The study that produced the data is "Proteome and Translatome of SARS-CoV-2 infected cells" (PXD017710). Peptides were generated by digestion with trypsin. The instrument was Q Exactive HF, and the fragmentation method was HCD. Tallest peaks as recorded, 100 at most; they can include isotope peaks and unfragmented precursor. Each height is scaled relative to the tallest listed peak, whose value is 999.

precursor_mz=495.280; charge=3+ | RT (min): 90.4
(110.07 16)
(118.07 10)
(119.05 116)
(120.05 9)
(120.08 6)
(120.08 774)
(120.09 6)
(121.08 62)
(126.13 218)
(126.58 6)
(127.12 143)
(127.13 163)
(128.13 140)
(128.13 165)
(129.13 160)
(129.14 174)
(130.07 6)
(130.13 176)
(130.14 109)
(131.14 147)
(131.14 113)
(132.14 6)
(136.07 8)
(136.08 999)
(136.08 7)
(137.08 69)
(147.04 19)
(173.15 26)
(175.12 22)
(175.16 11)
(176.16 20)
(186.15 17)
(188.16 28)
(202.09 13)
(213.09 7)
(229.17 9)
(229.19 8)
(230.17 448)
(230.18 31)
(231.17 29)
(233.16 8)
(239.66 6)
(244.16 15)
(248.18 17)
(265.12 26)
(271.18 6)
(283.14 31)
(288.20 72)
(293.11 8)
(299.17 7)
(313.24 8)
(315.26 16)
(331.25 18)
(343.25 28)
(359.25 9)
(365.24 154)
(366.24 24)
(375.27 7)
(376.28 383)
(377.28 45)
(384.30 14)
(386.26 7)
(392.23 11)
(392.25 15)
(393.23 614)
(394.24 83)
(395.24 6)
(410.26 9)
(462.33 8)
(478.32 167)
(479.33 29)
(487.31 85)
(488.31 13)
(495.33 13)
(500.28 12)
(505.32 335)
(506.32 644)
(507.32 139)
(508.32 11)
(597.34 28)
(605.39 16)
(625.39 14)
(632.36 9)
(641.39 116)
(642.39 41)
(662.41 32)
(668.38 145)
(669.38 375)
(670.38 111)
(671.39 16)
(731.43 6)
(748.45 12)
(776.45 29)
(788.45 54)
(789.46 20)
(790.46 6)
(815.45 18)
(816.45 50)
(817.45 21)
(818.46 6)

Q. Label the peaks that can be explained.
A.
120.08  imm(F)
121.08  imm(F) iso1
126.13  reporter
127.12  reporter
127.13  reporter
128.13  reporter
128.13  reporter
129.13  reporter
129.14  reporter
130.13  reporter
130.14  reporter
131.14  reporter
131.14  reporter
132.14  reporter iso1
136.08  imm(Y)
137.08  imm(Y) iso1
230.17  tag ion
231.17  tag ion iso1
244.16  y2-H2O²⁺
265.12  int. YE-CO
293.11  int. YE
359.25  y1-NH3
365.24  a1
366.24  a1 iso1
376.28  y1
377.28  y1 iso1
393.23  b1
394.24  b1 iso1
395.24  b1 iso2
478.32  a2
479.33  a2 iso1
487.31  y2-H2O
488.31  y2-H2O iso1
505.32  y2
506.32  b2
507.32  b2 iso1
508.32  b2 iso2
641.39  a3
642.39  a3 iso1
668.38  y3
669.38  b3
670.38  b3 iso1
671.39  b3 iso2
788.45  a4
789.46  a4 iso1
790.46  a4 iso2
815.45  y4
816.45  b4
817.45  b4 iso1
818.46  b4 iso2

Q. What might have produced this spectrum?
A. [TMT6plex]-YIYFYEK[TMT6plex] (confidence 99%)
Looks chimeric with: [TMT6plex]-IYVGNLPPDIR/3 at m/z 495.96, with y1 175.12, y2 288.20, y4 500.28, y5 597.34, b3 605.39, b4 662.41, b5 776.45